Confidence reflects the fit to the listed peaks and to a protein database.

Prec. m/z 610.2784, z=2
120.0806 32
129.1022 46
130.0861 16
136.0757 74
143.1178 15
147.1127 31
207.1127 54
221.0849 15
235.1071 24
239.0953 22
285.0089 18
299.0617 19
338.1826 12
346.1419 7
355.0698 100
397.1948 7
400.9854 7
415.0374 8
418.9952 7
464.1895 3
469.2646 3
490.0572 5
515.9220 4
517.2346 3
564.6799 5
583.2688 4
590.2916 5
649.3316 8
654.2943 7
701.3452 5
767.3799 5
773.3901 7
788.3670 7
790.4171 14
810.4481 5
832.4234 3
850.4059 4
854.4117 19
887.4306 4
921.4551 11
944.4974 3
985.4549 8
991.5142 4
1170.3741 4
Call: AYMSIM(ox)TQMK
Posterior probability: 80%
Not ruled out: AYMSIMTQM(ox)K (20%)
From protein: NFX1-type zinc finger-containing protein 1 (ZNFX1, Q9P2E3) | Protein positions: 714-723 | Taxon: Homo sapiens | Measured neutral mass: 1218.542 Da
Matched peaks (top candidate):
129.10	y1-H2O
130.09	y1-NH3
136.08	immonium Y
147.11	y1
207.11	a2
235.11	b2
654.29	y5
767.38	y6
790.42	y7-CH4SO
854.41	y7
921.46	y8-CH4SO
985.45	y8

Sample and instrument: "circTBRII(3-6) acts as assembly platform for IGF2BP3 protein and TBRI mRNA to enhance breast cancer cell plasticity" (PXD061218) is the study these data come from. The sample originates from Homo sapiens. Sample details: strain: MDA-MB-231; material: cell lysate; extract: RNA pull-down with biotinylated antisense probe, on-bead tryptic digest. The peptides result from digestion with trypsin. Which instrument and fragmentation? Orbitrap Exploris 480 and HCD.